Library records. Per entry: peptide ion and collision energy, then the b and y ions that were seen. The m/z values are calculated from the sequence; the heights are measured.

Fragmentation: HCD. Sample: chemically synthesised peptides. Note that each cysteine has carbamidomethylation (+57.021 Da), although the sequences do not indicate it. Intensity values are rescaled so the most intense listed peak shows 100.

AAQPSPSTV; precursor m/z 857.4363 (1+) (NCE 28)
	(143.081,2%) = b(2)
	(219.134,3%) = y(2)
	(271.140,16%) = b(3)
	(306.166,1%) = y(3)
	(368.193,3%) = b(4)
	(403.219,61%) = y(4)
	(455.225,8%) = b(5)
	(490.251,5%) = y(5)
	(552.278,1%) = b(6)
	(587.304,100%) = y(6)
	(639.310,2%) = b(7)
	(715.362,7%) = y(7)
	(740.357,5%) = b(8)

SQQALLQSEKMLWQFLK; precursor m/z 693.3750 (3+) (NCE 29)
	(147.113,16%) = y(1)
	(216.098,72%) = b(2)
	(260.197,12%) = y(2)
	(344.156,19%) = b(3)
	(407.265,9%) = y(3)
	(535.324,7%) = y(4)
	(547.315,8%) = y(8)²⁺
	(655.352,10%) = y(10)²⁺
	(719.382,17%) = y(11)²⁺
	(721.403,18%) = y(5)
	(775.924,33%) = y(12)²⁺
	(832.466,32%) = y(13)²⁺
	(834.487,14%) = y(6)
	(867.984,65%) = y(14)²⁺
	(932.013,100%) = y(15)²⁺
	(965.528,13%) = y(7)
	(1093.623,9%) = y(8)
	(1309.697,19%) = y(10)

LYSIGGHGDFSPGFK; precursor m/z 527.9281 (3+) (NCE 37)
	(147.113,67%) = y(1)
	(277.155,25%) = b(2)
	(294.181,24%) = y(2)
	(351.203,18%) = y(3)
	(364.187,8%) = b(3)
	(448.255,100%) = y(4)
	(496.235,48%) = y(9)²⁺
	(524.746,13%) = y(10)²⁺
	(535.287,20%) = y(5)
	(553.257,52%) = y(11)²⁺
	(609.799,18%) = y(12)²⁺
	(653.315,27%) = y(13)²⁺
	(682.356,23%) = y(6)
	(797.383,14%) = y(7)
	(854.404,63%) = y(8)
	(991.463,10%) = y(9)
	(1048.485,7%) = y(10)
	(1105.506,39%) = y(11)

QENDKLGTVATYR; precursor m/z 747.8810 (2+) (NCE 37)
	(175.119,16%) = y(1)
	(258.108,6%) = b(2)
	(338.182,6%) = y(2)
	(372.151,1%) = b(3)
	(439.230,8%) = y(3)
	(487.178,1%) = b(4)
	(504.795,4%) = y(9)²⁺
	(510.267,14%) = y(4)
	(609.336,11%) = y(5)
	(615.273,1%) = b(5)
	(619.330,1%) = y(11)²⁺
	(710.383,12%) = y(6)
	(767.405,100%) = y(7)
	(880.489,71%) = y(8)
	(1008.584,25%) = y(9)
	(1123.611,11%) = y(10)
	(1237.654,11%) = y(11)

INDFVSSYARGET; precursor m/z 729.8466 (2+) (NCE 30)
	(120.066,4%) = y(1)
	(228.134,16%) = b(2)
	(343.161,48%) = b(3)
	(462.231,18%) = y(4)
	(490.230,11%) = b(4)
	(533.268,9%) = y(5)
	(589.298,4%) = b(5)
	(696.331,11%) = y(6)
	(783.363,19%) = y(7)
	(870.395,100%) = y(8)
	(969.464,40%) = y(9)
	(1116.532,14%) = y(10)
	(1231.559,22%) = y(11)
	(1345.602,8%) = y(12)